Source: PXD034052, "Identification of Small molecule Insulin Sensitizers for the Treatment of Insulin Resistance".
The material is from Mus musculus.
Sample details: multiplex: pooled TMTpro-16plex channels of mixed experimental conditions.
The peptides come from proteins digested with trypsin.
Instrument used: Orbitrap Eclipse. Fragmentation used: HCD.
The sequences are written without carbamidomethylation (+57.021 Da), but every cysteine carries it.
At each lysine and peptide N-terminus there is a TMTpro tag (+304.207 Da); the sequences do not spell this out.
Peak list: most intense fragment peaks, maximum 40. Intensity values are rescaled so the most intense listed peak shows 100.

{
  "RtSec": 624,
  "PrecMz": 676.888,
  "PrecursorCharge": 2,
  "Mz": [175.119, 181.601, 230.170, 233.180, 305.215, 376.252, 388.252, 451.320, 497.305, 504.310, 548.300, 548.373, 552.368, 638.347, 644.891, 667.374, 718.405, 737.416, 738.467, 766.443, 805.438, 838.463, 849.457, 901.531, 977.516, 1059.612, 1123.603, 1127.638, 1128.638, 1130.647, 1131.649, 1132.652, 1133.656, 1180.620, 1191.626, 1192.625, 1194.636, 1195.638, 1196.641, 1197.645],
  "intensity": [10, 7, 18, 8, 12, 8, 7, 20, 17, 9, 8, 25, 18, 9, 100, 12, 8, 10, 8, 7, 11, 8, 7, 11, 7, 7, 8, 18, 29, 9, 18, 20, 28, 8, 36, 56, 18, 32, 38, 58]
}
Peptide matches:
1) AQYVAGNGLR (0.90)
Modified residues: only the fixed ones | Chemical formula: C53[13C]7H98N16[15N]2O17 | Matched intensity: 10% | Bond coverage: 5 of 9 | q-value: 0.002 | Protein match: Anaphase-promoting complex subunit 4 (Anapc4, Q91W96) | Protein positions: 719-728 | Species: Mus musculus | Neutral mass: 1351.761 Da
Ion assignments:
y1+ 175.119
cleaved tag 305.215
b1+ 376.252
b2+ 504.310
b3+ 667.374
b4+ 766.443
y8+ 849.457
y9+ 977.516